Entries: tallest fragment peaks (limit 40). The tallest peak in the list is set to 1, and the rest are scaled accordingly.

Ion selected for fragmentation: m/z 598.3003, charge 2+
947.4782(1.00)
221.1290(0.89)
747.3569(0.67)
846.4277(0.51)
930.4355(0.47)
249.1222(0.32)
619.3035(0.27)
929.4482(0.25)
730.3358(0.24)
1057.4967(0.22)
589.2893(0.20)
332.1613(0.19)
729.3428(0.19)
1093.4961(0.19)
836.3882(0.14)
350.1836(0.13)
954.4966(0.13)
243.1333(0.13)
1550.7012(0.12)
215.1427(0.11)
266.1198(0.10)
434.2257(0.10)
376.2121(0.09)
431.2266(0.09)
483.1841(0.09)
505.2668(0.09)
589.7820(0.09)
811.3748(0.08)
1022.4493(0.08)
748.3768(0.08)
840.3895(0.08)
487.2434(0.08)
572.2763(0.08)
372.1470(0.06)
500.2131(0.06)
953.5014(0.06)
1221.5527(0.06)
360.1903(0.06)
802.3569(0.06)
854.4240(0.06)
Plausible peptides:
  TFTVQNEQTK (99%)
Modified residues: none
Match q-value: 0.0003
Neutral mass: 1194.586 Da
Peak identities:
y8	947.4782
a2	221.1290
y6	747.3569
y7	846.4277
b8-H2O	930.4355
b2	249.1222
y5	619.3035
y6-NH3	730.3358
precursor-H2O++	589.2893
b3-H2O	332.1613
y6-H2O	729.3428
y3	376.2121
b4-H2O	431.2266
y4	505.2668
precursor-NH3++	589.7820
y4-H2O	487.2434
internal QNE	372.1470

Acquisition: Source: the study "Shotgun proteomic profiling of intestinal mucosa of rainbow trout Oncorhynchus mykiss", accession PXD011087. Organism of origin: Oncorhynchus mykiss. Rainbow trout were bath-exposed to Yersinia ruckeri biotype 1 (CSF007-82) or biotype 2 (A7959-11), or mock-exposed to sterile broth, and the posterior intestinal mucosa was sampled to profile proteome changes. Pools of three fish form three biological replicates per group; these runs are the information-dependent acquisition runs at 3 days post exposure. Recorded for this sample: material: posterior intestinal mucosa; treatment: Yersinia ruckeri biotype 1 (CSF007-82) bath exposure; time: 3 days post exposure; extract: FASP tryptic digest. Enzyme: trypsin. Mass spectrometer: TripleTOF 5600.